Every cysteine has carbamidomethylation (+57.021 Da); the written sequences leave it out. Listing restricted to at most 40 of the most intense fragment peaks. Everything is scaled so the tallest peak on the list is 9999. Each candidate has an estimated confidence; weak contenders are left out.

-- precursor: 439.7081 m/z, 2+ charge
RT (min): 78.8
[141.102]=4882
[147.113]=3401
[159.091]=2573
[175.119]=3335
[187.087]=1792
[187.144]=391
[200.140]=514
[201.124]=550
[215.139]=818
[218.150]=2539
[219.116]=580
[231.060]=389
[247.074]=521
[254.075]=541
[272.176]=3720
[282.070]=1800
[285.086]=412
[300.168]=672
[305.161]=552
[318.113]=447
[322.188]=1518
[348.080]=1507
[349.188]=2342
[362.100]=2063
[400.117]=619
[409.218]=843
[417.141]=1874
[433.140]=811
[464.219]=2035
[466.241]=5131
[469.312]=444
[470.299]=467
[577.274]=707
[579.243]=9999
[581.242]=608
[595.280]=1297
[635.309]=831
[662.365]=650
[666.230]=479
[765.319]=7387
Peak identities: 147.113 (y_1 +K) | 218.150 (y_2 +A) | 349.188 (y_3 +M) | 464.219 (y_4 +D) | 579.243 (y_5 +D) | 765.319 (y_6 +W) | 300.168 (b_2 +LW) | 200.140 (y_2-H2O) | 201.124 (y_2-NH3) | 272.176 (a_2) | 231.060 (int(DD)) | 247.074 (int(DM)) | 318.113 (int(DMA)) | 362.100 (int(DDM)) | 417.141 (int(WDD)) | 433.140 (int(DDMA)) | 159.091 (immonium W)
Likeliest peptide: LWDDMAK (confidence 0.99)
Chemical formula: C39H59N9O12S
Monoisotopic mass: 877.4004 Da
Precursor mass error: +1.4 ppm
Share of listed intensity explained: 58%
Cleavages seen: 6 of 6
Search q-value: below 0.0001
Source protein: Hemolysin (B9G79_15215, A0A1Z3NBG8)
Organism: Bdellovibrio bacteriovorus
Stretches of unproven order: none

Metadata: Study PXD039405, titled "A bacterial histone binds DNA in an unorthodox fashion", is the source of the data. The sample: organism: Bdellovibrio bacteriovorus; material: cells; extract: whole cell extract; method: Q Exactive, HCD, 120 min gradient. Proteins were proteolysed with trypsin. The method of fragmentation was HCD.